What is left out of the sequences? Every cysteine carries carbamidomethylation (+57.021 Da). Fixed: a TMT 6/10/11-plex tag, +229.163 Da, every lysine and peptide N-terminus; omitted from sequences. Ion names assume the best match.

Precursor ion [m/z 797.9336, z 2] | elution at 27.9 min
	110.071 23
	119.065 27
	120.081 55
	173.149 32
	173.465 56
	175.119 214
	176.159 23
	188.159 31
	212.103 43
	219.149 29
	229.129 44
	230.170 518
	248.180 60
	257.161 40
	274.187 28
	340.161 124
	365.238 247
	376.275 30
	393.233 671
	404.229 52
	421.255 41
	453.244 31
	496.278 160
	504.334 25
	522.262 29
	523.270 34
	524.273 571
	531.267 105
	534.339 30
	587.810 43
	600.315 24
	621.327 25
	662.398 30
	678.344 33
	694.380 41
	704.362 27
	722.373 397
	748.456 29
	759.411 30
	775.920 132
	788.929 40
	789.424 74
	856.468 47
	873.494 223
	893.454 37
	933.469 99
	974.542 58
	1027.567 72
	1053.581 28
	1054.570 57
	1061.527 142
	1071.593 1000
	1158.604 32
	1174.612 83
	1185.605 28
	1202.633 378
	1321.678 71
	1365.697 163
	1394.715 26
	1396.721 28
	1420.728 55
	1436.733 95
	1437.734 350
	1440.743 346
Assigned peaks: 175.119 y1 +R | 274.187 y2 +V | 421.255 y3 +F | 534.339 y4 +L | 662.398 y5 +Q | 873.494 y7 +PN | 974.542 y8 +T | 1071.593 y9 +P | 1202.633 y10 +M | 393.233 b1 +Y | 524.273 b2 +M | 621.327 b3 +P | 722.373 b4 +T | 933.469 b6 +PN | 1061.527 b7 +Q | 1174.612 b8 +L | 1321.678 b9 +F | 257.161 y2-17 | 404.229 y3-17 | 759.411 y6-17 | 856.468 y7-17 | 1053.581 y9-18 | 1054.570 y9-17 | 1185.605 y10-17 | 704.362 b4-18 | 365.238 a1 | 496.278 a2 | 694.380 a4 | 788.929 precursor-18(2+) | 789.424 precursor-17(2+) | 212.103 int. PN | 340.161 int. PNQ | 453.244 int. PNQL | 600.315 int. PNQLF | 120.081 imm F | 230.170 whole tag
Sequence: YMPTPNQLFVR [0.99]
Formula: C71[13C]4H116N17[15N]O18S
Error: -0.9 ppm
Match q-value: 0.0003
Source protein: Malate synthase (CTHT_0012510, G0S166)
Location: 385-395
Taxon: Chaetomium thermophilum
Neutral mass: 1593.853 Da

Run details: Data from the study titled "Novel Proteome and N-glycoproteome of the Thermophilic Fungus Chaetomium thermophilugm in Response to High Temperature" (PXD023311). The biological source of the sample is Thermochaetoides thermophila. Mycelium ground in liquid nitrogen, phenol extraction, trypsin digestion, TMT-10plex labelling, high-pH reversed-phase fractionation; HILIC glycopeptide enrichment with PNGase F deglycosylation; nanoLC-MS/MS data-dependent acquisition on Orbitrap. Recorded for this sample: strain: CGMCC 3.17990; material: mycelium; medium: CCM medium; time: 3 days growth; temperature: 30, 50 and 55 °C mixed in one TMT set; fraction: 18. Proteolysis was carried out with trypsin. Fragmentation by HCD; spectra measured on Q Exactive Plus.